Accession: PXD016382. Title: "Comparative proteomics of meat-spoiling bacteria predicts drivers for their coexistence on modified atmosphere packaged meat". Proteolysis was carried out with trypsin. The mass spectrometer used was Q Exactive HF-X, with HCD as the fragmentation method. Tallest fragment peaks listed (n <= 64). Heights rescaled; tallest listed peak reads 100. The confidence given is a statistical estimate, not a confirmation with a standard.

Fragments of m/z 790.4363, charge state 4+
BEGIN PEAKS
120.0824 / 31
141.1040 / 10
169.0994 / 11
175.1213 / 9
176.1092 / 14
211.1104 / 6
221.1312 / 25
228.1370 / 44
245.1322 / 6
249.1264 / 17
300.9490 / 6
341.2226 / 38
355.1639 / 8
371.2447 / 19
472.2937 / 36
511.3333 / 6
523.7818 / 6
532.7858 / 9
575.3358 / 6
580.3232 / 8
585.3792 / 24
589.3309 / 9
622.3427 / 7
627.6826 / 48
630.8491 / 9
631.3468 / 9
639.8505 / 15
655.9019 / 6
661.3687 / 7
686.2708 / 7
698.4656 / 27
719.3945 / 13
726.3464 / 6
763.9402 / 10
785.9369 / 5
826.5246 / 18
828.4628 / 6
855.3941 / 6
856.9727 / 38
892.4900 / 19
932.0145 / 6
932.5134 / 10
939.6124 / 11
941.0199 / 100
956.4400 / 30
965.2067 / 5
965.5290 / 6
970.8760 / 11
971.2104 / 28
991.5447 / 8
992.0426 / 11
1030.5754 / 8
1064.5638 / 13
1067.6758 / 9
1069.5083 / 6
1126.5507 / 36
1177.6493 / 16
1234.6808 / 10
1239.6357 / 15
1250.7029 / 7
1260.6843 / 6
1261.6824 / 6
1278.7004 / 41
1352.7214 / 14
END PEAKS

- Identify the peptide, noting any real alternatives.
  FTSNLRPFTLTPAGETDDKQLQLITPVR - 99%

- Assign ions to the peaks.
  120.0824 (Imm-F); 141.1040 (internal-PA-CO); 169.0994 (internal-PA); 175.1213 (y1); 221.1312 (a2); 228.1370 (y4-NH3^2); 245.1322 (internal-PF); 249.1264 (b2); 341.2226 (y6-NH3^2); 355.1639 (internal-PAGE); 371.2447 (y3); 472.2937 (y4); 523.7818 (b9-H2O^2); 532.7858 (b9^2); 580.3232 (b10-H2O^2); 585.3792 (y5); 589.3309 (b10^2); 627.6826 (y17^3); 630.8491 (b11-H2O^2); 631.3468 (b11-NH3^2); 639.8505 (b11^2); 655.9019 (y11^2); 661.3687 (y18^3); 698.4656 (y6); 719.3945 (b6); 763.9402 (y13^2); 785.9369 (parent-H2O^4); 826.5246 (y7); 828.4628 (y14^2); 856.9727 (y15^2); 892.4900 (y16^2); 932.0145 (y17-H2O^2); 932.5134 (y17-NH3^2); 939.6124 (y8); 941.0199 (y17^2); 970.8760 (y26^3); 971.2104 (y26^3 13C); 991.5447 (y18^2); 992.0426 (y18^2 13C); 1064.5638 (b9); 1067.6758 (y9); 1177.6493 (b10); 1250.7029 (a11); 1260.6843 (b11-H2O); 1261.6824 (b11-NH3); 1278.7004 (b11)
Looks chimeric with: VQLLGITETSFSER, 2+, precursor 790.43. Ions: 511.3333 (b5); 726.3464 (y6); 855.3941 (y7); 956.4400 (y8); 1126.5507 (y10); 1239.6357 (y11); 1352.7214 (y12)